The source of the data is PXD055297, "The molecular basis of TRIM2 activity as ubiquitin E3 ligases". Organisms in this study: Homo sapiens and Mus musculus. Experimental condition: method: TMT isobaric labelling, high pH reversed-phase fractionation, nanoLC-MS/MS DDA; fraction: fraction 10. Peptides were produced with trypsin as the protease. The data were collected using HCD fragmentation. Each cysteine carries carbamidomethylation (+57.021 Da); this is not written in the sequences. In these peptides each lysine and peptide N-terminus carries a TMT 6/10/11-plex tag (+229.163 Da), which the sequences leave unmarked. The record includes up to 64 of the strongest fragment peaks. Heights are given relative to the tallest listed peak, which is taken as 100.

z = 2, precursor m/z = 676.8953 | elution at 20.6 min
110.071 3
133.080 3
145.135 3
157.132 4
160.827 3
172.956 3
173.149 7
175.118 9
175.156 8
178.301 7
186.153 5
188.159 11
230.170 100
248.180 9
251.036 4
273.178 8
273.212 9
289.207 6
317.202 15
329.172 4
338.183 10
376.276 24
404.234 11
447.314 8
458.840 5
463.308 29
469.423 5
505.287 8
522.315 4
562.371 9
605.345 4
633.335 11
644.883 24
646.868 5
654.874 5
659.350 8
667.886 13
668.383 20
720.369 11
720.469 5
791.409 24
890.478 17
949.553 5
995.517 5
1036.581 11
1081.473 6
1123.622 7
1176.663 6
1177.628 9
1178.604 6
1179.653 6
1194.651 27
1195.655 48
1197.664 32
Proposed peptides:
  SSTQSAVSK (confidence 99%)
Modifications: only the fixed ones; Chemical formula: C51[13C]8H103N13[15N]2O20; Calculated mass: 1351.7713 Da; Precursor mass error: +3.5 ppm; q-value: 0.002; Protein: NADH dehydrogenase [ubiquinone] iron-sulfur protein 7, mitochondrial (Ndufs7, Q9DC70); Residues: 45-53; Order not shown by the fragments: none
Peak assignments:
mz,ion
376.276,y1
463.308,y2
562.371,y3
949.553,y7
1036.581,y8
317.202,b1
404.234,b2
505.287,b3
633.335,b4
720.369,b5
791.409,b6
890.478,b7
289.207,a1
605.345,a4
667.886,prec-H2O++
668.383,prec-NH3++
230.170,tag ion